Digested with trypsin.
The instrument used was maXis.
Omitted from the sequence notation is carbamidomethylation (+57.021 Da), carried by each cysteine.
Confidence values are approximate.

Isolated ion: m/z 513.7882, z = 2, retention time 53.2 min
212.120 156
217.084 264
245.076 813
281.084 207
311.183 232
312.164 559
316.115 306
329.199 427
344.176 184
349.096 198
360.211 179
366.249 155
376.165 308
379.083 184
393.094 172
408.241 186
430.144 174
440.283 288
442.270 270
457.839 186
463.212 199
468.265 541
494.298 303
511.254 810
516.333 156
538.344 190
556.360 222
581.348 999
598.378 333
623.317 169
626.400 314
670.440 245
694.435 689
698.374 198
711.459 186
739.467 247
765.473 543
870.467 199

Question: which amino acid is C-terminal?
Arginine (R)

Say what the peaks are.
329.199	y(3) +PGR
598.378	y(5) +LR
711.459	y(6) +L
245.076	b(2) +DE
316.115	b(3) +A
698.374	b(6) +LLR
311.183	y(3)-H2O
312.164	y(3)-NH3
468.265	y(4)-NH3
581.348	y(5)-NH3
694.435	y(6)-NH3
765.473	y(7)-NH3
217.084	a(2)

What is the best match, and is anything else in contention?
DEALLRPGR (98%)

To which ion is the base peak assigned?
m/z 581.348: y(5)-NH3, the last 5 residues (LRPGR), charge 1+ after loss of ammonia.

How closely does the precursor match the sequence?
Referenced to the computed m/z of 513.7882, the error is +0.1 ppm.